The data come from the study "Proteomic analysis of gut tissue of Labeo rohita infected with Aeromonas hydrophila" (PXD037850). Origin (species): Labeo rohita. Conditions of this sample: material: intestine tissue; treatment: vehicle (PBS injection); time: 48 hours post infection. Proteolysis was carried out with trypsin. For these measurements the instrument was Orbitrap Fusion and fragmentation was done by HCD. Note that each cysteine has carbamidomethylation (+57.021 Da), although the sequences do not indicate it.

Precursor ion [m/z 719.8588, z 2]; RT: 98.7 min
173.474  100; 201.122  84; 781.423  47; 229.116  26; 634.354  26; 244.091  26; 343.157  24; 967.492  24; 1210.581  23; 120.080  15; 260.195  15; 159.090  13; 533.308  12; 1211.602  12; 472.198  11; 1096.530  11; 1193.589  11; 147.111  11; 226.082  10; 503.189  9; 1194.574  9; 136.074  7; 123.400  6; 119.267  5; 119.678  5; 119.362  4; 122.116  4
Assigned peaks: y1 (147.111); y2 (260.195); y4 (533.308); y5 (634.354); y6 (781.423); y7 (967.492); y8 (1096.530); y9 (1210.581); b2 (229.116); b3 (343.157); b4 (472.198); a2 (201.122); int(NE-H2O) (226.082); int(NE) (244.091); Imm-F (120.080); Imm-W (159.090)
Suggested sequence: DINEWFTCILK - 99%
Modifications: only the fixed ones
Error: +4.7 ppm
Source protein: Dehydrogenase reductase SDR family member 13-like protein (ROHU_018943, A0A498NBK9)
Protein's organism: Labeo rohita
Observed mass: 1437.703 Da